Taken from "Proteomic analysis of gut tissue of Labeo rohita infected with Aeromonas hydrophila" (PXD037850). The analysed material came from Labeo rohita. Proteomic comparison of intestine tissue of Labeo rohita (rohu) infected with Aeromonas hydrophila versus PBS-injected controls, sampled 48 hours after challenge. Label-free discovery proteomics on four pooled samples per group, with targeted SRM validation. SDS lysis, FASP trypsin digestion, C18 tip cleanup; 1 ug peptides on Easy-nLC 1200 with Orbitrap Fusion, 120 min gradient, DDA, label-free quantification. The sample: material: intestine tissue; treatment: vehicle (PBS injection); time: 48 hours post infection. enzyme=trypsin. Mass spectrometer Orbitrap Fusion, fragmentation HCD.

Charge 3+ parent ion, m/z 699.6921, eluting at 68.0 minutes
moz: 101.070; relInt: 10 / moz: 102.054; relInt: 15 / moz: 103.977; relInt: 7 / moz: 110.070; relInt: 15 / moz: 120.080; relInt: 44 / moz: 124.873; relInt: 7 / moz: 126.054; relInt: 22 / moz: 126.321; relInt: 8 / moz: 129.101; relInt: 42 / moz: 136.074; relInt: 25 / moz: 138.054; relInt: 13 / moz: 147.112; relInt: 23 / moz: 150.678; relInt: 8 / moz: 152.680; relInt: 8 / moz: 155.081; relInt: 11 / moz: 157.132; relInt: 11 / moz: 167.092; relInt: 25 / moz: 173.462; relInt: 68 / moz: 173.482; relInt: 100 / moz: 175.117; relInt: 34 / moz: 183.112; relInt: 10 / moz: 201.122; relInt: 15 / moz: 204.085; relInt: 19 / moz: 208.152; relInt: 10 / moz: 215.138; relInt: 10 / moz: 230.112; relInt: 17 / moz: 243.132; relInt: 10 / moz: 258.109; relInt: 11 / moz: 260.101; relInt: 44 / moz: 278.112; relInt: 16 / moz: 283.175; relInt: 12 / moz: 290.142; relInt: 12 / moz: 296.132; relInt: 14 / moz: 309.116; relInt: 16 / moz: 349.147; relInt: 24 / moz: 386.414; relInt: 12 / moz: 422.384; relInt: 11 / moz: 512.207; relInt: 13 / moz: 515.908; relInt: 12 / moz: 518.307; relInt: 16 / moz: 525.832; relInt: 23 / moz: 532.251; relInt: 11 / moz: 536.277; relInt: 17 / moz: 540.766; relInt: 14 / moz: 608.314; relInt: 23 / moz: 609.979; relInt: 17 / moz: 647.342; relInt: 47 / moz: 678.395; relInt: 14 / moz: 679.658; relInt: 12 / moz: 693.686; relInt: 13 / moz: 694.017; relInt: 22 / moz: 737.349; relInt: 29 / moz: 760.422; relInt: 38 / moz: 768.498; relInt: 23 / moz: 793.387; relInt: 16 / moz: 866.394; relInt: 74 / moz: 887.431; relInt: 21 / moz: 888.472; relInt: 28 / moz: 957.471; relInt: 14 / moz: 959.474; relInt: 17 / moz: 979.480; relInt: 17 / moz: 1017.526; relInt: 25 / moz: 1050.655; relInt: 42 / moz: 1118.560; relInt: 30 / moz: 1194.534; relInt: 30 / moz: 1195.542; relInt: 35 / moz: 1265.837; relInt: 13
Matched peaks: [(175.117, "y1"), (518.307, "y4"), (647.342, "y5"), (760.422, "y6"), (888.472, "y7"), (1017.526, "y8"), (1118.560, "y9"), (296.132, "b2"), (608.314, "b5"), (737.349, "b6"), (866.394, "b7"), (979.480, "b8"), (540.766, "b9^2"), (793.387, "y13-NH3^2"), (204.085, "b3-NH3^2"), (532.251, "b9-NH3^2"), (167.092, "a1"), (693.686, "p-H2O^3"), (694.017, "p-NH3^3"), (101.070, "Imm-Q"), (102.054, "Imm-E"), (110.070, "Imm-H")]
Peptide: H(cam)TQALEELTEQLEQSKR 65%; else (cam)-HTQALEELTEQLEQSKR 5%
Same sequence; the site is what is uncertain.
Neutral mass: 2096.054 Da